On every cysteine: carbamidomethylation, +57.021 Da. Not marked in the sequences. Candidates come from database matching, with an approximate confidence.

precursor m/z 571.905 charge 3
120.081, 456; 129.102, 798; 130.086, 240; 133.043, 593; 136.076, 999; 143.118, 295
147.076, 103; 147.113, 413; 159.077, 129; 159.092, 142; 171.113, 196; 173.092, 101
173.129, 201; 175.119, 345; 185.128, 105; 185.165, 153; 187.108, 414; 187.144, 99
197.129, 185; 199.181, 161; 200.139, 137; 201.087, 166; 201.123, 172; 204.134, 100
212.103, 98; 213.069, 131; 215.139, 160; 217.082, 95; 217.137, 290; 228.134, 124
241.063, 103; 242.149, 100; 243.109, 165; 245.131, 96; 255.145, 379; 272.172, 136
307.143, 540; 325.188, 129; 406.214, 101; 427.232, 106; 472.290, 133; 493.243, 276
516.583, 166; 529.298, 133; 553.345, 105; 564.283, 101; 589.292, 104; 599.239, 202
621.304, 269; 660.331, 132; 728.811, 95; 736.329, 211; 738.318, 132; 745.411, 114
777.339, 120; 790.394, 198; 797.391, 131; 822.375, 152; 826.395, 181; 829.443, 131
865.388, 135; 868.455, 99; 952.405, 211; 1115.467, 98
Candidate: CPFGHYSEDGASVCK
Certainty: confident, 99%
Chemical formula: C72H104N20O25S2
Explained intensity: 44%
Cleavages seen: 11 of 14
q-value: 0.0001
Protein match: Uncharacterized protein (GL50803_0016916, A8B9I2)
Residues: 1144-1158
Precursor neutral mass: 1712.693 Da
Residues whose order the peaks leave open: F3-H5, S7-E8
Fragment annotation: {"147.113": "y1", "307.143": "y2", "406.214": "y3", "493.243": "y4", "564.283": "y5", "621.304": "y6", "736.329": "y7", "952.405": "y9", "1115.467": "y10", "728.811": "y13++", "777.339": "y14++", "599.239": "b5", "129.102": "y1-H2O", "130.086": "y1-NH3", "133.043": "a1", "120.081": "imm F", "136.076": "imm Y"}

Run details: The sample is from Giardia lamblia ATCC 50803. Proteomic comparison of two UV-mutagenesis-derived, in vitro selected metronidazole-resistant Giardia intestinalis lines (M1, M2) and a spontaneous sensitive revertant (M1NR) with their parental line WB-C6, to find changes underlying metronidazole resistance. Four replicates per line were grown without metronidazole; M1 was also grown with 20 µM metronidazole. Experimental condition: material: trophozoite cells; medium: TYI-S-33; strain: WB-C6; genotype: parental, metronidazole sensitive. Protease for the digest: trypsin. The measurements used Q Exactive Plus as the mass spectrometer and HCD for fragmentation.